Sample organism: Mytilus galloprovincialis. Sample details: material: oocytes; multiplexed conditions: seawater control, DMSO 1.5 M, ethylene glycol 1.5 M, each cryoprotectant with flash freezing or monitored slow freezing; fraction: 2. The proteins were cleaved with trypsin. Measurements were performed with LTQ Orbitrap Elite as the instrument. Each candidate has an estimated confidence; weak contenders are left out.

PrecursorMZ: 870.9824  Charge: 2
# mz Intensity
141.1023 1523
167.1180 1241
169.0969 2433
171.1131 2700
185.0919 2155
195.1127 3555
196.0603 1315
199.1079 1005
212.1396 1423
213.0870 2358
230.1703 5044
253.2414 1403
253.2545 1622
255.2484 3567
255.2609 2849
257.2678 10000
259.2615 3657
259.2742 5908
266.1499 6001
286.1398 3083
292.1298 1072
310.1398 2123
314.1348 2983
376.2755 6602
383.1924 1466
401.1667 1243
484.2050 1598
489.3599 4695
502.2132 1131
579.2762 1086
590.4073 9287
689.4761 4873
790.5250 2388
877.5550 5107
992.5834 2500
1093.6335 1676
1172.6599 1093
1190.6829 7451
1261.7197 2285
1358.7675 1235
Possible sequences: {"VADPPAPTDSTVTLK[TMT6plex]": "secure, 99%"}
PTMs: a TMT 6/10/11-plex tag on K15 | Molecular formula: C74[13C]4H130N17[15N]O26 | Theoretical neutral mass: 1739.9508 Da | Cleavages seen: 13 of 14 | Protein match: Heme-binding protein 2 (MGAL_10B078642, A0A8B6H3W8) | Residues: 177-191 | Organism: Mytilus galloprovincialis | Residues the ladder does not order: V1-A2
Peak identities: 376.2755 -> y1 | 489.3599 -> y2 | 590.4073 -> y3 | 689.4761 -> y4 | 790.5250 -> y5 | 877.5550 -> y6 | 992.5834 -> y7 | 1093.6335 -> y8 | 1190.6829 -> y9 | 1261.7197 -> y10 | 1358.7675 -> y11 | 171.1131 -> b2 | 286.1398 -> b3 | 383.1924 -> b4 | 141.1023 -> int(PA-CO) | 167.1180 -> int(PP-CO) | 169.0969 -> int(PA) | 185.0919 -> int(DP-CO) | 195.1127 -> int(PP) | 199.1079 -> int(PT) | 213.0870 -> int(DP) | 266.1499 -> int(PPA) | 310.1398 -> int(DPP) | 314.1348 -> int(PTD) | 401.1667 -> int(PTDS) | 502.2132 -> int(PTDST) | 579.2762 -> int(PPAPTD) | 230.1703 -> tag ion